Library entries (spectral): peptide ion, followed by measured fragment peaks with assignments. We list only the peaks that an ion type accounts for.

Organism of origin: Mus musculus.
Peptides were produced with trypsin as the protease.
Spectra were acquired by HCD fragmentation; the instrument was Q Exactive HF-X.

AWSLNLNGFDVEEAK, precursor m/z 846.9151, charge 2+
129.102 220 y1-H2O
159.092 331 immonium W
201.124 191 y2-NH3
218.150 280 y2
228.134 242 int LN
230.129 636 a2
258.124 999 b2
315.166 228 int SLN
327.145 564 b3-H2O
329.183 142 y3-H2O
345.156 589 b3
347.193 193 y3
428.251 66 int SLNL
434.165 75 int NGFD
440.228 166 b4-H2O
458.225 117 y4-H2O
476.235 405 y4
555.258 190 b5-NH3
572.283 87 b5
575.303 344 y5
668.341 70 b6-NH3
685.364 113 b6
690.328 273 y6
837.394 176 y7
894.419 599 y8
990.453 45 y9-H2O
991.440 154 y9-NH3
1008.462 918 y9
1104.511 64 y10-NH3
1121.546 440 y10
1218.568 162 y11-NH3
1235.590 558 y11
1348.672 165 y12
1418.688 89 y13-NH3
1435.700 381 y13
ID confidence: 0.99

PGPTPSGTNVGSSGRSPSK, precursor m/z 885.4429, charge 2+
129.102 65 y1-H2O
155.082 258 b2
171.113 148 int PT-CO
181.097 83 int PT-H2O
199.108 98 int PT
238.119 88 int GPT-H2O
252.135 78 b3
256.129 67 int GPT
325.188 119 a4
331.196 90 y3
335.171 634 b4-H2O
353.182 435 b4
418.230 80 y4
432.222 33 b5-H2O
450.232 37 b5
519.257 37 b6-H2O
537.262 51 b6
556.271 32 int PSGTNV
576.277 39 b7-H2O
631.347 48 y6
677.323 51 b8-H2O
695.330 24 b8
709.354 539 y15 2+
799.386 64 y17-H2O 2+
799.902 129 y17-NH3 2+
876.937 652 precursor-NH3 2+
908.453 86 b10
961.510 93 y10
1052.504 23 b12
1058.524 25 y11-NH3
1075.555 86 y11
1176.588 61 y12
1233.621 93 y13
1320.651 91 y14
1352.659 34 b15
1399.686 49 y15-H2O
1400.678 65 y15-NH3
1417.703 999 y15
1518.751 78 y16
1519.728 56 b17-NH3
ID confidence: 0.99

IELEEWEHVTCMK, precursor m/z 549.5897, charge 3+
129.102 390 y1-H2O
130.087 156 y1-NH3
147.113 235 y1
159.092 150 immonium W
201.124 86 int VT
215.139 999 a2
243.134 569 b2
259.092 90 int EE
278.154 91 y2
354.167 45 int ELE-H2O
359.673 36 y6 2+
366.179 36 int EHV
372.178 95 int ELE
381.162 71 y3
453.191 19 int WEH
464.201 27 y4-H2O
482.210 141 y4
572.745 73 y9-H2O 2+
581.278 90 y5
581.756 52 y9 2+
637.269 88 y10-H2O 2+
646.274 66 y10 2+
702.814 67 y11 2+
718.335 146 y6
829.371 28 y7-H2O
847.372 110 y7
1033.457 134 y8
1144.487 29 y9-H2O
1162.506 99 y9
1291.548 53 y10
ID confidence: 0.99